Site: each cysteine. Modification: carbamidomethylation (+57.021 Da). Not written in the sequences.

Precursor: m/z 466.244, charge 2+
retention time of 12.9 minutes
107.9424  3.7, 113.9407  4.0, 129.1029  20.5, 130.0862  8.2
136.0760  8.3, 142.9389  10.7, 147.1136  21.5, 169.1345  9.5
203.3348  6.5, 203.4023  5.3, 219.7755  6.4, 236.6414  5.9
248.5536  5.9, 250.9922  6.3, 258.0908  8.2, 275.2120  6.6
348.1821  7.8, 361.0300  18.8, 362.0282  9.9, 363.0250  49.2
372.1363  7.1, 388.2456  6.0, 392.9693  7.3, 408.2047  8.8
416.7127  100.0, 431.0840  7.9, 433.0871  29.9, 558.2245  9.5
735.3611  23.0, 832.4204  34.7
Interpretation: VPCNWKK [very likely, 95%]
Modified residues: only the fixed ones | Molecular formula: C42H66N12O10S | Monoisotopic mass: 930.4746 Da | Share of listed intensity explained: 54% | Bonds covered: 4 of 6 | Protein: Midkine (MDK, P21741) | Taxon: Homo sapiens | Measured neutral mass: 930.473 Da
Fragment ions:
129.1029	y1-H2O
130.0862	y1-NH3
147.1136	y1
169.1345	a2
258.0908	int(PC)
275.2120	y2
372.1363	int(PCN)
408.2047	y6-NH3²⁺
416.7127	y6²⁺
735.3611	y5
832.4204	y6

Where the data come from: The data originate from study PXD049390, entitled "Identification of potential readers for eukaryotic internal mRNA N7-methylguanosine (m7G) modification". Species sampled: Homo sapiens. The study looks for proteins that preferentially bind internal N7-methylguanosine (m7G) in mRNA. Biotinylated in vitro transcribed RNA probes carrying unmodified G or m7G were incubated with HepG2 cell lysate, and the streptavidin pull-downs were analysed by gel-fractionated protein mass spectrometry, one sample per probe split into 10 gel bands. Sample conditions: strain: HepG2; material: cell lysate; extract: biotinylated RNA probe streptavidin pull-down; fraction: gel band 06. Proteins were proteolysed with trypsin. What were the spectra measured on? Orbitrap Fusion Lumos.